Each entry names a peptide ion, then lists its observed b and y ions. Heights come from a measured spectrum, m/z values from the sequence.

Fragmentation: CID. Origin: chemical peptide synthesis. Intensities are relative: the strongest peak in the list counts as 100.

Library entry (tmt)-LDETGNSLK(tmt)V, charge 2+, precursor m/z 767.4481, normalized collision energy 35
<peaks>
1) [708.909:100] <b9^2+>
2) [458.281:43] <b2>
3) [1076.615:35] <y8>
4) [947.572:22] <y7>
5) [745.393:20] <b5>
6) [587.324:18] <b3>
7) [1191.642:16] <y9>
8) [475.344:13] <y2>
9) [688.371:11] <b4>
10) [846.525:11] <y6>
11) [1059.552:11] <b8>
12) [588.428:10] <y3>
13) [343.254:9] <b1>
14) [675.460:8] <y4>
15) [859.436:7] <b6>
16) [946.468:6] <b7>
17) [789.503:4] <y5>
18) [474.290:1] <y7^2+>
</peaks>

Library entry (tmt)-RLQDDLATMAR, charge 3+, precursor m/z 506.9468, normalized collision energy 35
<peaks>
1) [485.780:100] <b6^2+>
2) [429.238:27] <b5^2+>
3) [371.724:15] <b4^2+>
4) [662.365:14] <y6>
5) [549.281:11] <y5>
6) [571.822:10] <b8^2+>
7) [478.244:8] <y4>
8) [857.468:8] <b5>
9) [637.342:7] <b9^2+>
10) [672.861:7] <b10^2+>
11) [777.392:6] <y7>
12) [175.119:4] <y1>
13) [377.197:4] <y3>
14) [521.298:4] <b7^2+>
15) [446.713:2] <y8^2+>
16) [499.355:2] <b2>
17) [627.414:2] <b3>
18) [193.639:1] <b1^2+>
19) [246.156:1] <y2>
20) [314.211:1] <b3^2+>
21) [742.441:1] <b4>
</peaks>

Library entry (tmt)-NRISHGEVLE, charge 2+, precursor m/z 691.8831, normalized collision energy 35
<peaks>
1) [618.357:100] <b9^2+>
2) [561.815:95] <b8^2+>
3) [512.280:82] <b7^2+>
4) [613.398:10] <b3>
5) [447.759:8] <b6^2+>
6) [419.248:6] <b5^2+>
7) [546.277:6] <y5>
8) [489.255:4] <y4>
9) [770.368:4] <y7>
10) [837.489:4] <b5>
11) [500.314:3] <b2>
12) [700.430:3] <b4>
13) [883.452:3] <y8>
14) [1023.553:3] <b7>
15) [261.145:2] <y2>
16) [342.172:2] <y6^2+>
17) [344.213:2] <b1>
18) [442.230:2] <y8^2+>
19) [520.280:2] <y9^2+>
20) [894.511:2] <b6>
21) [1122.622:2] <b8>
22) [1039.553:1] <y9>
</peaks>

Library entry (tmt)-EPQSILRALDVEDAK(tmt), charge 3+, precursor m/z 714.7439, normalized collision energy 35
<peaks>
1) [676.890:100] <b10^2+>
2) [848.459:46] <b13^2+>
3) [790.451:45] <y5>
4) [447.313:41] <y2>
5) [892.509:28] <y14^2+>
6) [359.213:14] <b1>
7) [562.340:10] <y3>
8) [691.382:7] <y4>
9) [376.276:6] <y1>
10) [527.316:5] <b7^2+>
11) [619.377:4] <b9^2+>
12) [784.440:4] <b5>
13) [883.978:4] <b14^2+>
14) [905.478:4] <y6>
15) [679.896:3] <y10^2+>
16) [1089.599:3] <y8>
17) [584.324:2] <b3>
18) [623.354:2] <y9^2+>
19) [671.356:2] <b4>
20) [726.425:2] <b11^2+>
21) [897.524:2] <b6>
22) [736.438:1] <y11^2+>
23) [779.954:1] <y12^2+>
24) [1018.562:1] <y7>
25) [1352.774:1] <b10>
</peaks>

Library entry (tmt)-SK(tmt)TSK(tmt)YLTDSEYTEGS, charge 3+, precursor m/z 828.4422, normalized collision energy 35
<peaks>
1) [856.513:100] <b9^2+>
2) [964.551:68] <b11^2+>
3) [1046.083:35] <b12^2+>
4) [1096.606:23] <b13^2+>
5) [748.476:13] <b7^2+>
6) [799.000:13] <b8^2+>
7) [691.934:11] <b6^2+>
8) [610.403:8] <b5^2+>
9) [900.030:8] <b10^2+>
10) [1161.128:6] <b14^2+>
11) [772.300:5] <y7>
12) [556.225:3] <y5>
13) [1084.062:3] <y15^2+>
14) [393.162:2] <y4>
</peaks>

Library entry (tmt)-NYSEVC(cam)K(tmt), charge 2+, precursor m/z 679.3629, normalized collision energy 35
<peaks>
1) [635.375:100] <y3>
2) [851.449:83] <y5>
3) [723.351:76] <b4>
4) [536.306:73] <y2>
5) [376.276:64] <y1>
6) [1014.513:56] <y6>
7) [344.213:52] <b1>
8) [822.419:42] <b5>
9) [507.276:41] <b2>
10) [764.417:32] <y4>
11) [982.450:32] <b6>
12) [594.308:31] <b3>
13) [426.228:2] <y5^2+>
</peaks>